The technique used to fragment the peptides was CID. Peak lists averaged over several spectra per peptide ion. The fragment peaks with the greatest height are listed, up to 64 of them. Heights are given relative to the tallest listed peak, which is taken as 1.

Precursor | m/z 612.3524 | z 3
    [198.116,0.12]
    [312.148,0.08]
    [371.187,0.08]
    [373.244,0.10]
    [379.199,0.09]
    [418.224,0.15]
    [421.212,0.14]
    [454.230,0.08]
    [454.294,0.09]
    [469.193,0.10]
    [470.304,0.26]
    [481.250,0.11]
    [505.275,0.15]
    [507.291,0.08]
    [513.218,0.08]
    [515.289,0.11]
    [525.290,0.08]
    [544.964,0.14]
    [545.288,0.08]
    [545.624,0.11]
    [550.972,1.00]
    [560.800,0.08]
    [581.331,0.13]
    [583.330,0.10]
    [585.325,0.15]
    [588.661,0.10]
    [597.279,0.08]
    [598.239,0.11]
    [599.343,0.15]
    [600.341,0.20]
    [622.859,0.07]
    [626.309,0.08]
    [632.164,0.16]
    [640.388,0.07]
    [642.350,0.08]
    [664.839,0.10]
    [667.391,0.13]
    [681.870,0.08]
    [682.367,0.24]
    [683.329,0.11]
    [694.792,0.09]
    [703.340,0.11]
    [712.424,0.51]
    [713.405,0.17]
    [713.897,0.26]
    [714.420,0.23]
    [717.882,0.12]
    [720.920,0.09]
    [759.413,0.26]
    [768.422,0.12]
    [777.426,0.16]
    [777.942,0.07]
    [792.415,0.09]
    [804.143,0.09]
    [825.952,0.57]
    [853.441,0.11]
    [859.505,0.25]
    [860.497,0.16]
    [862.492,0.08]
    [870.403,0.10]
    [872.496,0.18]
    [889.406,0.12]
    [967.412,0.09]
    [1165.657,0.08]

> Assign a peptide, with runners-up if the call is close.
AIPQFLVGHLDLLEAAK 99%

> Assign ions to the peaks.
418.224 -> y4, 505.275 -> y9²⁺, 550.972 -> y15³⁺, 583.330 -> y11²⁺, 585.325 -> int PQFLV, 588.661 -> y16³⁺, 642.350 -> int PQFLVG, 713.405 -> y13²⁺, 713.897 -> y13²⁺ M+1, 759.413 -> y7, 768.422 -> y14-H2O²⁺, 777.426 -> y14²⁺, 825.952 -> y15²⁺, 872.496 -> y8